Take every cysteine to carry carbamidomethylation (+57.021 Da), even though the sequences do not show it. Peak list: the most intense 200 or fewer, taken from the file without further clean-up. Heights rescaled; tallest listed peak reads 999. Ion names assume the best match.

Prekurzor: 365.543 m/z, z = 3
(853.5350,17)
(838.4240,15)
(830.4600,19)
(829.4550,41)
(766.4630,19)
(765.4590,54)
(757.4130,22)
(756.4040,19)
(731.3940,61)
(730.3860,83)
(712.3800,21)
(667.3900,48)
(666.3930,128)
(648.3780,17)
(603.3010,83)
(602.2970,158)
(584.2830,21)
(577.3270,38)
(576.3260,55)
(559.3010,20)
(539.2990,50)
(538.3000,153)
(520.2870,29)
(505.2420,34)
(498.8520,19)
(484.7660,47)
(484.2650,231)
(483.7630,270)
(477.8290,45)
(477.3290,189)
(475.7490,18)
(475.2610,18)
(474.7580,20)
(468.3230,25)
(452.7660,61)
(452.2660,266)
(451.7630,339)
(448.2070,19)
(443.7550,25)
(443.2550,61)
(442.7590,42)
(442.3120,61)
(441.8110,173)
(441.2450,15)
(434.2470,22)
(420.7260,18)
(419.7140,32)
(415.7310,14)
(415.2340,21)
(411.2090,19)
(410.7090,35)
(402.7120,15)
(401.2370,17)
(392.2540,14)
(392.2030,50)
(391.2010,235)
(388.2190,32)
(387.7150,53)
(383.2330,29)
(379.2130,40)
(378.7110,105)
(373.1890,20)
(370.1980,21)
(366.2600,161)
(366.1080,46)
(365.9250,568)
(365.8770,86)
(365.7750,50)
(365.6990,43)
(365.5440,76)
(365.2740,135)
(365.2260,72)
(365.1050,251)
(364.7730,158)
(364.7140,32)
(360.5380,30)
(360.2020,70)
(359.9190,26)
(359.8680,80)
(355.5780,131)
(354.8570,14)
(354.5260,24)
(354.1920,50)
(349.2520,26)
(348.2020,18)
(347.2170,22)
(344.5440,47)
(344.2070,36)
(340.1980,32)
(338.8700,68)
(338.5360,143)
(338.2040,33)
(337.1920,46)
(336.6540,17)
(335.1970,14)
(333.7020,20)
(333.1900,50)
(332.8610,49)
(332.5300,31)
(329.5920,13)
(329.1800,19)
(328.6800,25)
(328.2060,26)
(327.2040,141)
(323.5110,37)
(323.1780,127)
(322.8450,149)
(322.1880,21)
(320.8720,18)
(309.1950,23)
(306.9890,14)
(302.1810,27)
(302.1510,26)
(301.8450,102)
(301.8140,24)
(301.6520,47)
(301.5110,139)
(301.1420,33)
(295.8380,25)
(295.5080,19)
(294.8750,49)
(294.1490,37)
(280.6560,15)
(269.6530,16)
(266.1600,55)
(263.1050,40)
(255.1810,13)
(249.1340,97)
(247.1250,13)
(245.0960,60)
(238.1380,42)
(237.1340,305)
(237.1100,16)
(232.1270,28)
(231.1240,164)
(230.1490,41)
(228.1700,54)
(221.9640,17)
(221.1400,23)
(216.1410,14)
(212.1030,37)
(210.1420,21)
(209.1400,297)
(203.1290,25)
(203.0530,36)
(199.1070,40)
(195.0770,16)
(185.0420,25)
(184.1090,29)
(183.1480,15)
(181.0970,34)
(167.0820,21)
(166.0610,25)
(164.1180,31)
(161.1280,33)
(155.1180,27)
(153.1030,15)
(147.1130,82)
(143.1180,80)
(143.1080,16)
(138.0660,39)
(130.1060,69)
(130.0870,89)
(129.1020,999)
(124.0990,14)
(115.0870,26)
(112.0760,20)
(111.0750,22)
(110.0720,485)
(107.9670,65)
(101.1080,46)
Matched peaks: y1 147.1130; y2 294.1490; y3 391.2010; y4 505.2420; y5 602.2970; y5 2+ 301.6520; y6 730.3860; y7 829.4550; y7 2+ 415.2340; y8 2+ 483.7630; y8 3+ 322.8450; b2 266.1600; b7 2+ 401.2370; b8 2+ 474.7580; y1-H2O 129.1020; y1-NH3 130.0870; y2-CH4SO 230.1490; y3-CH4SO 327.2040; y3-H2O 373.1890; y4-CH4SO 441.2450; y5-CH4SO 538.3000; y5-CH4SO 2+ 269.6530; y6-CH4SO 666.3930; y7-CH4SO 765.4590; y7-CH4SO 2+ 383.2330; y8-CH4SO 2+ 451.7630; b2-NH3 249.1340; b3-H2O 347.2170; b3-NH3 348.2020; a1 101.1080; precursor-NH3 3+ 359.8680; precursor 3+ 365.5440; int KPN 340.1980; immonium H 110.0720; immonium H isotope 111.0750; y1-H2O isotope 130.1060; y5 2+ isotope 302.1510; y8 3+ isotope 323.1780; y8 3+ 2nd isotope 323.5110; y3-CH4SO isotope 328.2060; precursor-NH3 3+ isotope 360.2020; precursor-NH3 3+ 2nd isotope 360.5380; precursor 3+ isotope 365.8770; y3 isotope 392.2030; y8-CH4SO 2+ isotope 452.2660; y8-CH4SO 2+ 2nd isotope 452.7660; b8 2+ isotope 475.2610; y8 2+ isotope 484.2650; y8 2+ 2nd isotope 484.7660; y5-CH4SO isotope 539.2990; y5 isotope 603.3010; y6 isotope 731.3940; y7-CH4SO isotope 766.4630; y7 isotope 830.4600
Candidate: KHVKPNPM(ox)K (near certain, 99%)
Modifications: oxidation on M8; Elemental formula: C48H83N15O12S; Monoisotopic mass: 1093.6066 Da; Intensity explained: 48%; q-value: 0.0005; Source protein: Large ribosomal subunit protein uL24 (rplX, Q2SU38); Position in protein: 42-50; Taxon: Burkholderia thailandensis

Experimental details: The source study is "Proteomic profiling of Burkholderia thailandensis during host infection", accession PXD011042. Organisms in this study: Homo sapiens and Burkholderia thailandensis. Experimental condition: extract: total lysate (input); fraction: gel band 9. Protein cleavage by trypsin. Instrument = Q Exactive.